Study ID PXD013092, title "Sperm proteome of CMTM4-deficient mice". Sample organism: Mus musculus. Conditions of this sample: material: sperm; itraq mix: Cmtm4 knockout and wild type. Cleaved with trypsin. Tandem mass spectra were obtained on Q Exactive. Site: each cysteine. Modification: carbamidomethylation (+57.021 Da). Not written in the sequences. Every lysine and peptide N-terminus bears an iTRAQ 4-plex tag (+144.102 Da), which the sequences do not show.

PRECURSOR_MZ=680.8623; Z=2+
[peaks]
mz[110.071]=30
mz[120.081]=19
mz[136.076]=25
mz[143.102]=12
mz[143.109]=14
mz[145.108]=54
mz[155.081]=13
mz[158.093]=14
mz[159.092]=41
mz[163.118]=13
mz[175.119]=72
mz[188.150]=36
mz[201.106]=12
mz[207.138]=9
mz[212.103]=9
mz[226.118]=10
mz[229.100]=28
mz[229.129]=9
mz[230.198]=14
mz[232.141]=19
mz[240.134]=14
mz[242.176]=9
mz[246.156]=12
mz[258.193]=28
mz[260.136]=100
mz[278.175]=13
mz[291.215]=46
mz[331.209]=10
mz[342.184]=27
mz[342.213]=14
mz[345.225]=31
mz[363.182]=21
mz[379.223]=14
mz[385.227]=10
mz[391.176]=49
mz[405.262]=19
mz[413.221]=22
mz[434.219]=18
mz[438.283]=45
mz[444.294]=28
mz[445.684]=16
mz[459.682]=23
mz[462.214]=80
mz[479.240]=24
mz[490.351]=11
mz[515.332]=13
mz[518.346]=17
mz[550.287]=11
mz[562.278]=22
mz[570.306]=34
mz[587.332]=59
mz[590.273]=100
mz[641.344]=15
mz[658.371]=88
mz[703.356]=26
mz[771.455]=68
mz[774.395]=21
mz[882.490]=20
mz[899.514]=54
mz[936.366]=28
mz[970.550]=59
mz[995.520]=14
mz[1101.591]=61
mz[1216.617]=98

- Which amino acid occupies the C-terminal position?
  Arginine (R)

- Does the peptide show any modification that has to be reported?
  No modification to report.

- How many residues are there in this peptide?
  The peptide has 11 residues.

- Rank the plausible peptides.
    DMAQIAPMLAR (near certain, 99%)

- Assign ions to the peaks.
  b1+: 260.136
b4+: 590.273
y6+: 658.371
b3+: 462.214
y1+: 175.119
y7+: 771.455
y10+: 1101.591
y5+: 587.332
y9+: 970.550
y8+: 899.514
whole tag: 145.108
b2+: 391.176
y5-NH3+: 570.306
internal-PM: 229.100
internal-PML: 342.184
b5+: 703.356
a4+: 562.278
internal-IAPM: 413.221
a2+: 363.182
b6+: 774.395
y8-NH3+: 882.490
a1+: 232.141
a3+: 434.219
y6-NH3+: 641.344
y1-NH3+: 158.093
y3-NH3+: 342.213
y2+: 246.156
internal-PM-CO: 201.106
y2-NH3+: 229.129

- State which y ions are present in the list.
  y1, y2, y5, y6, y7, y8, y9 and y10.